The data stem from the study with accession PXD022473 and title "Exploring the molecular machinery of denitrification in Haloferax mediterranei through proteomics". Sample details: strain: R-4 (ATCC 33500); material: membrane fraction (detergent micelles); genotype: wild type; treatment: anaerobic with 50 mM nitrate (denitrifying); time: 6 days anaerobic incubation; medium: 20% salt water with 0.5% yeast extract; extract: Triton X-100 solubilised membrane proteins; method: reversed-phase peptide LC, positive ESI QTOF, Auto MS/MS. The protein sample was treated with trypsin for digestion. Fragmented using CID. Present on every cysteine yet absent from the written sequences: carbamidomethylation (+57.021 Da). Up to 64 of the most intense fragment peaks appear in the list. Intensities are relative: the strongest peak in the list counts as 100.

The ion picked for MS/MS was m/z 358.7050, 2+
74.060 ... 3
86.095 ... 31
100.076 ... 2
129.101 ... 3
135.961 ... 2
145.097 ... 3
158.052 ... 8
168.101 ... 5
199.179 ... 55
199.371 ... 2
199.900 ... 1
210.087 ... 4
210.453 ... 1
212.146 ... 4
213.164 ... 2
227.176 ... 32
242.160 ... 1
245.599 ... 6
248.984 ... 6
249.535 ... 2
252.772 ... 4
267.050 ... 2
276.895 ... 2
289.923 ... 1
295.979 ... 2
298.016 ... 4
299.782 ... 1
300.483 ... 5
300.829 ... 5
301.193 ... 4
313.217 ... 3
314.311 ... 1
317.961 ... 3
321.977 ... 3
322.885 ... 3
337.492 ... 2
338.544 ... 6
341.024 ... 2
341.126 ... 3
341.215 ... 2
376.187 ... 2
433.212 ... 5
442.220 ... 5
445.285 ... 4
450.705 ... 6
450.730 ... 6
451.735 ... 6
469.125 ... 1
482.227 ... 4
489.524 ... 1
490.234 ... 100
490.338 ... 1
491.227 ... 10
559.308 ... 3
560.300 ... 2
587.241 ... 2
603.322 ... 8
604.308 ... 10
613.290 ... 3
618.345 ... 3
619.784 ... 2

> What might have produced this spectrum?
ILGGGGSR
Reliability: strong, 95%
Not ruled out: none

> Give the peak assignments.
376.187 y4
433.212 y5
490.234 y6
603.322 y7
227.176 b2
341.215 b4
199.179 a2
86.095 immonium L/I